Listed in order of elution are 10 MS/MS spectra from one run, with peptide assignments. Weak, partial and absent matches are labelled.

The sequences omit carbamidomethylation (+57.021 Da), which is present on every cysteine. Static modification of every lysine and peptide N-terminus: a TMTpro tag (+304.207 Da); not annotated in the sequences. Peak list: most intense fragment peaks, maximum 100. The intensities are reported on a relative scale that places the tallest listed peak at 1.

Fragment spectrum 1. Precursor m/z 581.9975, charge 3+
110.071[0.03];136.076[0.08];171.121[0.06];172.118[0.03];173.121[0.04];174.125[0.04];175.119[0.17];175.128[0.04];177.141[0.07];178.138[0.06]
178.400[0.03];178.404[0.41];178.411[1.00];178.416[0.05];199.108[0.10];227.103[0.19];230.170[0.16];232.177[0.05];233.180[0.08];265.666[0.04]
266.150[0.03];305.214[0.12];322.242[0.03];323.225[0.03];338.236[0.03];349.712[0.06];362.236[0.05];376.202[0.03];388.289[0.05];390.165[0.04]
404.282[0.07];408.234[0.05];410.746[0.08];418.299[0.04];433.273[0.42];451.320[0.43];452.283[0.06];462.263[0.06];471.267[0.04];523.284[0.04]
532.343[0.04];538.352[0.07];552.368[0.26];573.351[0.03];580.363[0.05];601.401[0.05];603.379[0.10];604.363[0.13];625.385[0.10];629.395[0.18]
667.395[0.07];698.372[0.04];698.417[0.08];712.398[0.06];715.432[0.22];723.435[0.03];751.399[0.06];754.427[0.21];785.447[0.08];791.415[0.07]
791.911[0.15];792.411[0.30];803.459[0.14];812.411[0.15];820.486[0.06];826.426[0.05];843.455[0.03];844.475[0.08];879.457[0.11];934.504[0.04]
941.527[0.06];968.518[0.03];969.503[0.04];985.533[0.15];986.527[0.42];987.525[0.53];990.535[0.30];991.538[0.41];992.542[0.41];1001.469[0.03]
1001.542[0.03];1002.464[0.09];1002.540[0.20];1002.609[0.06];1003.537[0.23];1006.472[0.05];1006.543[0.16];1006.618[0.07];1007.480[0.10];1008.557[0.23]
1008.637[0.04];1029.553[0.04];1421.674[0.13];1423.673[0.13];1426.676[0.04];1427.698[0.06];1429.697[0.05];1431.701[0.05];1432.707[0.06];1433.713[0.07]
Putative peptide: GAPVSSPEYTK 99%
Chemical formula: C66[13C]14H128N14[15N]4O24
Monoisotopic mass: 1742.9700 Da
Intensity explained: 20%
Observed mass: 1742.971 Da
Fragment annotation: 451.320 is y1 +K; 552.368 is y2 +T; 715.432 is y3 +Y; 844.475 is y4 +E; 941.527 is y5 +P; 471.267 is y5++; 362.236 is b1 +G; 433.273 is b2 +A; 629.395 is b4 +PV; 803.459 is b6 +SS; 1029.553 is b8 +PE; 462.263 is y5-H2O++; 698.417 is b5-H2O; 785.447 is b6-H2O; 601.401 is a4; 136.076 is immonium Y; 305.214 is tag ion

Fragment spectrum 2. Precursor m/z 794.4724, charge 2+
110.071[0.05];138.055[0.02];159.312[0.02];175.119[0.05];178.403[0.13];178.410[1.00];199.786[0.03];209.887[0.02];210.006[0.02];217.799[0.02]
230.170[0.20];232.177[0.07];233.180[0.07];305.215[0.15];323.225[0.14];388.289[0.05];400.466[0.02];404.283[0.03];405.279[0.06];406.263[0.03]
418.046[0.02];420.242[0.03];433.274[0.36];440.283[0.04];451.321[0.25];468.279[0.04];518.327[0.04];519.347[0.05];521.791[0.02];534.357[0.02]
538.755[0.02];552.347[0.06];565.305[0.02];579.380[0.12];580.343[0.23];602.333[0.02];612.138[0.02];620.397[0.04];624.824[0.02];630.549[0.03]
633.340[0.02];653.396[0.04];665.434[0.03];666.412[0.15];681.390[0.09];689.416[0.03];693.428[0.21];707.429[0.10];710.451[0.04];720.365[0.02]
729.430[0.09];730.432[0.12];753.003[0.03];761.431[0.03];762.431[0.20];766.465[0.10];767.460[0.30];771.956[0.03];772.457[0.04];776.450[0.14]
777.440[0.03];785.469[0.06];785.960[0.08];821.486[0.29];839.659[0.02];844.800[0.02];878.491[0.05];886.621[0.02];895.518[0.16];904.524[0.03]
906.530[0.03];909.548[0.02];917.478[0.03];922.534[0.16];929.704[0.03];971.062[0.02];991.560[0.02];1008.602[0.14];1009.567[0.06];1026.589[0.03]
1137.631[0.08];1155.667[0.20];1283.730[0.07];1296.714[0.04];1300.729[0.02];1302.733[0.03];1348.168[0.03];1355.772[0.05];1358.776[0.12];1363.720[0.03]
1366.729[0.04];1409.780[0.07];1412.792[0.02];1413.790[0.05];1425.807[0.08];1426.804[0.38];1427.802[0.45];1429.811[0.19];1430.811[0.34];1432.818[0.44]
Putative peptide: QFLQTSQK 99%
Chemical formula: C59[13C]14H120N14[15N]4O20
Monoisotopic mass: 1586.9277 Da
Intensity explained: 34%
Observed mass: 1586.930 Da
Fragment annotation: 451.321 is y1 +K; 579.380 is y2 +Q; 666.412 is y3 +S; 767.460 is y4 +T; 895.518 is y5 +Q; 1008.602 is y6 +L; 1155.667 is y7 +F; 433.274 is b1 +Q; 580.343 is b2 +F; 693.428 is b3 +L; 821.486 is b4 +Q; 922.534 is b5 +T; 1009.567 is b6 +S; 1137.631 is b7 +Q; 878.491 is y5-NH3; 904.524 is b5-H2O; 991.560 is b6-H2O; 405.279 is a1; 552.347 is a2; 665.434 is a3; 785.469 is parent-H2O++; 785.960 is parent-NH3++; 305.215 is tag ion

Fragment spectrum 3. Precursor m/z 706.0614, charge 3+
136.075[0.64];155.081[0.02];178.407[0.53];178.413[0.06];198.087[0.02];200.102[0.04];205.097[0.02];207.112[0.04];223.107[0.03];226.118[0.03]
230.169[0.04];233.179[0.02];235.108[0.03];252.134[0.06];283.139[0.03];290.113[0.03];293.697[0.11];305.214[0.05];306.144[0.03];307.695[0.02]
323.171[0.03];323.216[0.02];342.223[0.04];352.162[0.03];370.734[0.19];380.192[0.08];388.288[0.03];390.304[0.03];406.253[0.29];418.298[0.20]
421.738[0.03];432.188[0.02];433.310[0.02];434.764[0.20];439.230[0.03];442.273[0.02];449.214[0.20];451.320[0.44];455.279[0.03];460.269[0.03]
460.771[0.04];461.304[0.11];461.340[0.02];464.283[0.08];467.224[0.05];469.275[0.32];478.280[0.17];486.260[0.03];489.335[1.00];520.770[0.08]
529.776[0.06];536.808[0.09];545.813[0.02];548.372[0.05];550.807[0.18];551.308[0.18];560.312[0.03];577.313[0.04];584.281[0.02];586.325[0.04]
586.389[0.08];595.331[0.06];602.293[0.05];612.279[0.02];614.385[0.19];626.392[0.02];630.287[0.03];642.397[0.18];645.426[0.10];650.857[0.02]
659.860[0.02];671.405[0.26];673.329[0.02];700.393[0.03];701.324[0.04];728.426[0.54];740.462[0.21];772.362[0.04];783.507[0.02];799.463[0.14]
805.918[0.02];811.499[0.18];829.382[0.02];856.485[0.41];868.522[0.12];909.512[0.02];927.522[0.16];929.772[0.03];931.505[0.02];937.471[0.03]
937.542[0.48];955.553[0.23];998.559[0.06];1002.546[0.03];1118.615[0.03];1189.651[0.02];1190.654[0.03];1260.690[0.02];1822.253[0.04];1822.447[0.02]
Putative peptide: LAPPGAGSYAAGAGGYK 99%
Chemical formula: C84[13C]14H152N20[15N]4O27
Monoisotopic mass: 2115.1610 Da
Intensity explained: 58%
Observed mass: 2115.162 Da
Fragment annotation: 451.320 is y1 +K; 614.385 is y2 +Y; 307.695 is y2++; 671.405 is y3 +G; 728.426 is y4 +G; 799.463 is y5 +A; 856.485 is y6 +G; 927.522 is y7 +A; 998.559 is y8 +A; 418.298 is b1 +L; 489.335 is b2 +A; 586.389 is b3 +P; 740.462 is b5 +PG; 811.499 is b6 +A; 868.522 is b7 +G; 955.553 is b8 +S; 1118.615 is b9 +Y; 1189.651 is b10 +A; 1260.690 is b11 +A; 433.310 is y1-H2O; 937.542 is b8-H2O; 390.304 is a1; 461.340 is a2; 783.507 is a6; 155.081 is int. PG; 200.102 is int. AAG; 207.112 is int. YA-CO; 226.118 is int. PGA; 235.108 is int. YA; 252.134 is int. PPG; 283.139 is int. PGAG; 306.144 is int. YAA; 323.171 is int. APPG; 380.192 is int. PPGAG; 467.224 is int. PPGAGS; 136.075 is immonium Y; 305.214 is tag ion; 1190.654 is b10 isotope

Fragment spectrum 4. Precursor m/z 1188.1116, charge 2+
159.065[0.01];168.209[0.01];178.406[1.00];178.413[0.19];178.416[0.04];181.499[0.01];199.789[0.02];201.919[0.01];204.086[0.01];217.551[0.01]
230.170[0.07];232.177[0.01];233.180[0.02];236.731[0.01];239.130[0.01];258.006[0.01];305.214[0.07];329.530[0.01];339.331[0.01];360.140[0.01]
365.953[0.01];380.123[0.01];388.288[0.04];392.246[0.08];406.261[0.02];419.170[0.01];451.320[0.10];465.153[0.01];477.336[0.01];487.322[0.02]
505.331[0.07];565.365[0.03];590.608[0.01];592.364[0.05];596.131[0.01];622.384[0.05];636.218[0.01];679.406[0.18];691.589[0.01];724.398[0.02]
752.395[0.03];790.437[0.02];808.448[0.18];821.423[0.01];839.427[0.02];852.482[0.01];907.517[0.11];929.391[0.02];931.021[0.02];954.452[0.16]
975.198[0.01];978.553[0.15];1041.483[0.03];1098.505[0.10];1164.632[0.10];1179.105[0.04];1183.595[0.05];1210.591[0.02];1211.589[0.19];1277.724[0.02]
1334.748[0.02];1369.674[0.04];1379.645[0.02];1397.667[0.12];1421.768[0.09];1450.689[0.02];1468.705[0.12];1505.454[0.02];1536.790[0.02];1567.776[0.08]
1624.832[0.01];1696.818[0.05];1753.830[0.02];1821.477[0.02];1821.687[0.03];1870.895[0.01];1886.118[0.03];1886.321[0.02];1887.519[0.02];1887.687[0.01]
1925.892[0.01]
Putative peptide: SLSCSDSGLWAVEGGNK 99%
Chemical formula: C89[13C]14H165N23[15N]4O34S
Monoisotopic mass: 2374.2084 Da
Intensity explained: 56%
Observed mass: 2374.209 Da
Fragment annotation: 451.320 is y1 +K; 565.365 is y2 +N; 622.384 is y3 +G; 679.406 is y4 +G; 808.448 is y5 +E; 907.517 is y6 +V; 978.553 is y7 +A; 1164.632 is y8 +W; 1277.724 is y9 +L; 1334.748 is y10 +G; 1421.768 is y11 +S; 1536.790 is y12 +D; 1870.895 is y15 +SCS; 392.246 is b1 +S; 505.331 is b2 +L; 592.364 is b3 +S; 752.395 is b4 +C; 839.427 is b5 +S; 954.452 is b6 +D; 1041.483 is b7 +S; 1098.505 is b8 +G; 1211.589 is b9 +L; 1397.667 is b10 +W; 1468.705 is b11 +A; 1567.776 is b12 +V; 1696.818 is b13 +E; 1753.830 is b14 +G; 790.437 is y5-H2O; 487.322 is b2-H2O; 1450.689 is b11-H2O; 477.336 is a2; 724.398 is a4; 1183.595 is a9; 1369.674 is a10; 1179.105 is parent-H2O++; 305.214 is tag ion

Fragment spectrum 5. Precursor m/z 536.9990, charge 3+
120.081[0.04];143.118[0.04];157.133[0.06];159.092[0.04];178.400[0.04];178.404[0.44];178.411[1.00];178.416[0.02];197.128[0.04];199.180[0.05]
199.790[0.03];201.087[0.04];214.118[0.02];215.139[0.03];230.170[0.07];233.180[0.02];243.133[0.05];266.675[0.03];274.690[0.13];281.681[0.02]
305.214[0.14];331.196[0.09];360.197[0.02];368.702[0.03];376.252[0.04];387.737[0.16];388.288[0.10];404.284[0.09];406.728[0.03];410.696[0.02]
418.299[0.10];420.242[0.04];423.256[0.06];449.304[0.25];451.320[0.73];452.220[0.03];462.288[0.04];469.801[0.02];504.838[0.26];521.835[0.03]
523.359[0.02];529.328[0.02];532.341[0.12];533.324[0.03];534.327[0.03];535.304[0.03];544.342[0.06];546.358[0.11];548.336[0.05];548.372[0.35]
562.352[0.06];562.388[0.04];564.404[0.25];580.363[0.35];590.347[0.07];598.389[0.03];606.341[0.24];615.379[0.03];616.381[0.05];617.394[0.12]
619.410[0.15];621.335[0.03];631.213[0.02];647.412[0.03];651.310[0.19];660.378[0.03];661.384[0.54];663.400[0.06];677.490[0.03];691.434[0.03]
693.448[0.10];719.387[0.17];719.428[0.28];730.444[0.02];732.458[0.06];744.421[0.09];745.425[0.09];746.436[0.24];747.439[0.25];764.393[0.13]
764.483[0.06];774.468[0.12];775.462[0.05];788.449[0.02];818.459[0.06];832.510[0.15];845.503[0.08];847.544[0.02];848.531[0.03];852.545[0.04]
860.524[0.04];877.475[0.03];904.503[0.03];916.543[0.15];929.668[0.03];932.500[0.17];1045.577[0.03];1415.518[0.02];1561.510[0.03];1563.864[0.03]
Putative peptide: VQELAALEK 99%
Chemical formula: C60[13C]14H127N13[15N]4O21
Monoisotopic mass: 1607.9744 Da
Intensity explained: 25%
Observed mass: 1607.975 Da
Fragment annotation: 451.320 is y1 +K; 580.363 is y2 +E; 693.448 is y3 +L; 764.483 is y4 +A; 404.284 is b1 +V; 532.341 is b2 +Q; 661.384 is b3 +E; 774.468 is b4 +L; 845.503 is b5 +A; 916.543 is b6 +A; 562.352 is y2-H2O; 281.681 is y2-H2O++; 305.214 is tag ion

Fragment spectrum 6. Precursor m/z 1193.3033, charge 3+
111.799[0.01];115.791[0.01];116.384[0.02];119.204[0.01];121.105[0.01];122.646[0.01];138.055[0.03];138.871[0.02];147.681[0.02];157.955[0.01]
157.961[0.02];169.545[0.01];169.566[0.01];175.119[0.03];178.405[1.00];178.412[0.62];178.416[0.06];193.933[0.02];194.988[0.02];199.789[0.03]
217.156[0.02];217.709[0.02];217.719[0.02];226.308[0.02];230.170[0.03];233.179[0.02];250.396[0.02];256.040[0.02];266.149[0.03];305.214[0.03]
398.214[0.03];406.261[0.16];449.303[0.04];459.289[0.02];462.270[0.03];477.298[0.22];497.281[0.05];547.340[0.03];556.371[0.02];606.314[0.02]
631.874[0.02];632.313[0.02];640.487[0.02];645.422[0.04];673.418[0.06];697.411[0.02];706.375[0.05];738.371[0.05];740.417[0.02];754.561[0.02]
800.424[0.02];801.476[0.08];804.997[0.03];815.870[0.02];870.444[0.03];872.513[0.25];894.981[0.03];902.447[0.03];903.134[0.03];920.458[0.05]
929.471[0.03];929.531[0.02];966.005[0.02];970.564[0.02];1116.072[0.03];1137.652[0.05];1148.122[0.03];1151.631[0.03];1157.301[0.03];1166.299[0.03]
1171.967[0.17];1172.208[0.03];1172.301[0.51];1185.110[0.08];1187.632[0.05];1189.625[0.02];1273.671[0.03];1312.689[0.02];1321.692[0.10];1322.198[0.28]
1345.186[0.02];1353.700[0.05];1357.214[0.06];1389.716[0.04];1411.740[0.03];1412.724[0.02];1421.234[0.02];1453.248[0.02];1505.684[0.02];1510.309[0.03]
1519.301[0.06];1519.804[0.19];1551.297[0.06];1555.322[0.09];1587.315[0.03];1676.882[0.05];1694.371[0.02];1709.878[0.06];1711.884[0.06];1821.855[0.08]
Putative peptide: TAPVQAPPAPVIVTETPEPAM[Oxidation]TSGVYRPPGAR 40%; or something else 60%
Observed mass: 3576.888 Da
Fragment annotation: 175.119 is y1 +R; 497.281 is y5; 738.371 is y14++; 1353.700 is y26++; 1453.248 is y28++ +QA; 1551.297 is y30++ +PV; 406.261 is b1 +T; 477.298 is b2 +A; 673.418 is b4 +PV; 801.476 is b5 +Q; 872.513 is b6 +A; 1137.652 is b9 +PPA; 1411.740 is y14-CH4SO; 706.375 is y14-CH4SO++; 1321.692 is y26-CH4SO++; 1345.186 is y26-NH3++; 1519.301 is y30-CH4SO++; 459.289 is b2-H2O; 449.303 is a2; 645.422 is a4; 1171.967 is parent-CH4SO+++; 1187.632 is parent-NH3+++; 305.214 is tag ion; 1172.301 is parent-CH4SO+++ isotope; 1322.198 is y26-CH4SO++ isotope; 1519.804 is y30-CH4SO++ isotope

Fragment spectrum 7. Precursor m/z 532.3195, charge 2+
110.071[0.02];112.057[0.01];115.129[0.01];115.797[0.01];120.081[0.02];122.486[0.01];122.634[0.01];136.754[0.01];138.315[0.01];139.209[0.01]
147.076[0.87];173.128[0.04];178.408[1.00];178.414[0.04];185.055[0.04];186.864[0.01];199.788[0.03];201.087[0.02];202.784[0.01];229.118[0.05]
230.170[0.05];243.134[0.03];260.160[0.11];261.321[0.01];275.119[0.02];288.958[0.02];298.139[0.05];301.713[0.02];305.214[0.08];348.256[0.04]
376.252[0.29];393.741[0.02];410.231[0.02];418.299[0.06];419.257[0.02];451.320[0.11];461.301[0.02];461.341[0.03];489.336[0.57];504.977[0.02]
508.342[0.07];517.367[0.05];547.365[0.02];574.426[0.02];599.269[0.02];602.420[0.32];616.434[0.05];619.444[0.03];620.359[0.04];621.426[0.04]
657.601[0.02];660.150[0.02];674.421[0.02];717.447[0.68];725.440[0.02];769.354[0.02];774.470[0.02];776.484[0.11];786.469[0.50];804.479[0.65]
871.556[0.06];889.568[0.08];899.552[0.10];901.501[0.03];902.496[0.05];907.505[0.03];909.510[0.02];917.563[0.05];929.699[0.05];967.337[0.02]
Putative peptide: ALLDSLQ 98%
Chemical formula: C41[13C]7H83N9[15N]2O15
Monoisotopic mass: 1062.6246 Da
Intensity explained: 65%
Observed mass: 1062.624 Da
Fragment annotation: 147.076 is y1 +Q; 260.160 is y2 +L; 376.252 is b1 +A; 489.336 is b2 +L; 602.420 is b3 +L; 717.447 is b4 +D; 804.479 is b5 +S; 917.563 is b6 +L; 243.134 is y2-NH3; 786.469 is b5-H2O; 899.552 is b6-H2O; 348.256 is a1; 461.341 is a2; 574.426 is a3; 776.484 is a5; 889.568 is a6; 229.118 is int. LD; 305.214 is tag ion

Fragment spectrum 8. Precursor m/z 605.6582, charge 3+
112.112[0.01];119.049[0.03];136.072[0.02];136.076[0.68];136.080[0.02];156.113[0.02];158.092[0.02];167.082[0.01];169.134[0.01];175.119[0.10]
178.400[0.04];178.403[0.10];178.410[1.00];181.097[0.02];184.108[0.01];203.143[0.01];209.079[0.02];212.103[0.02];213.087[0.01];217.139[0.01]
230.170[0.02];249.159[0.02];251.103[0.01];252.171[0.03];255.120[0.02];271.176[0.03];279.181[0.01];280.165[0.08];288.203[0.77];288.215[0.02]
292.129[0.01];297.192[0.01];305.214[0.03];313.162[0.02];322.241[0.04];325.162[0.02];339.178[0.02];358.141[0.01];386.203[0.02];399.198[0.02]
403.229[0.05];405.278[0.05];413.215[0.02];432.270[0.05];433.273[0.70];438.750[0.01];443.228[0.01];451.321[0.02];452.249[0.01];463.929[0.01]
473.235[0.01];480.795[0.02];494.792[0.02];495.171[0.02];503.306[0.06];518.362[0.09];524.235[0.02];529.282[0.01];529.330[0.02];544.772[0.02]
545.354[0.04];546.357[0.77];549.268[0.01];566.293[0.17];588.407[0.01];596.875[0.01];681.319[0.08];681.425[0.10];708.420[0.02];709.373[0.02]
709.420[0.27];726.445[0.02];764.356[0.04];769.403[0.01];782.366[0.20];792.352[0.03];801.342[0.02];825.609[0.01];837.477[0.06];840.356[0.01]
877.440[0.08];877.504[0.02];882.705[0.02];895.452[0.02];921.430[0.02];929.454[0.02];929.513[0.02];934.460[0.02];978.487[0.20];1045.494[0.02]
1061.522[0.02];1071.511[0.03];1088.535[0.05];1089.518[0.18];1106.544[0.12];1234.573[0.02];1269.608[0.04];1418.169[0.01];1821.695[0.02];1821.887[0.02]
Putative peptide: not identified
Observed mass: 1813.953 Da

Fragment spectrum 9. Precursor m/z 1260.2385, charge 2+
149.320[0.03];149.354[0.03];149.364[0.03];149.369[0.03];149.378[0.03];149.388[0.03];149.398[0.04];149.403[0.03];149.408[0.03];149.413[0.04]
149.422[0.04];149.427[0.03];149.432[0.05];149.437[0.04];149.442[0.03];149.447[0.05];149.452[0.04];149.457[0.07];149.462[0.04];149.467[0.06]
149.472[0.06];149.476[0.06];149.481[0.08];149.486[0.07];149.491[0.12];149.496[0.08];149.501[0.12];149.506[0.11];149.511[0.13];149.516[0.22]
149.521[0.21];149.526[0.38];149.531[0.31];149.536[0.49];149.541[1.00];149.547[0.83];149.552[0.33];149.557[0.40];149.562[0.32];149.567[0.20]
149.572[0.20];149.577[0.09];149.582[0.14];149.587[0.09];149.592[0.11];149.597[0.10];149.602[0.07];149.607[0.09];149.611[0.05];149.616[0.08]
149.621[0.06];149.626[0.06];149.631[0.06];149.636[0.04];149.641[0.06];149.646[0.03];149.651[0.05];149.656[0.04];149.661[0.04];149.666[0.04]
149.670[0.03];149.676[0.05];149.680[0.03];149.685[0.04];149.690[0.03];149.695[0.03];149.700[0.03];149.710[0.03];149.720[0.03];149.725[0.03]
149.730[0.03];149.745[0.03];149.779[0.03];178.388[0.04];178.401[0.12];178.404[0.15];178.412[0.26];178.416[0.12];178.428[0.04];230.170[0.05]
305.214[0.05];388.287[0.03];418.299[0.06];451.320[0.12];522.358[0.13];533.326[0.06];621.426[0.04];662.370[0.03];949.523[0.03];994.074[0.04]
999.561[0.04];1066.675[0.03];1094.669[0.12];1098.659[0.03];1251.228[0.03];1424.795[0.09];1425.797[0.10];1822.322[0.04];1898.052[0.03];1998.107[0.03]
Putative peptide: IDEKPETFESLVAK isolated at M+1 70%; or something else 30%
Observed mass: 2518.462 Da (M+1 peak)
Fragment annotation: 451.320 is y1 +K; 522.358 is y2 +A; 621.426 is y3 +V; 1424.795 is y10; 418.299 is b1 +I; 533.326 is b2 +D; 662.370 is b3 +E; 1094.669 is b4 +K; 1898.052 is b11; 949.523 is b11++; 1066.675 is a4; 1251.228 is parent-NH3++; 305.214 is tag ion; 1425.797 is y10 isotope

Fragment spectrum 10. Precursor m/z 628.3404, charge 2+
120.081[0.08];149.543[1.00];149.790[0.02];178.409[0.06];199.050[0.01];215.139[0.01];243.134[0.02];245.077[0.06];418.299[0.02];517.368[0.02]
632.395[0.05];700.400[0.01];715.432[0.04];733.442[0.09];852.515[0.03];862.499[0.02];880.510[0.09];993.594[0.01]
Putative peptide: LVDTFLED 99%
Chemical formula: C51[13C]7H91N9[15N]2O19
Monoisotopic mass: 1254.6668 Da
Intensity explained: 31%
Observed mass: 1254.666 Da
Fragment annotation: 418.299 is b1 +L; 517.368 is b2 +V; 632.395 is b3 +D; 733.442 is b4 +T; 880.510 is b5 +F; 993.594 is b6 +L; 245.077 is y2-H2O; 715.432 is b4-H2O; 862.499 is b5-H2O; 852.515 is a5; 120.081 is immonium F

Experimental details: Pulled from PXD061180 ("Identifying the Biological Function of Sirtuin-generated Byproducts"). The sample derives from Homo sapiens. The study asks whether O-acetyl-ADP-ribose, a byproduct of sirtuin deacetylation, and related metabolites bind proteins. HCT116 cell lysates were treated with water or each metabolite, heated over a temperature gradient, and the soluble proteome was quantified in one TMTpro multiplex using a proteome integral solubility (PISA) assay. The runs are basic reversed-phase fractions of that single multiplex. The sample: strain: HCT116; material: cell lysate; extract: soluble fraction after 48-58 °C heat gradient; multiplexed treatments: water control, O-acetyl-ADP-ribose, ADP-ribose, nicotinamide, NAD, AMP (1 mM each). The digesting enzyme was trypsin. MS2 spectra: HCD, acquired on Orbitrap Fusion Lumos.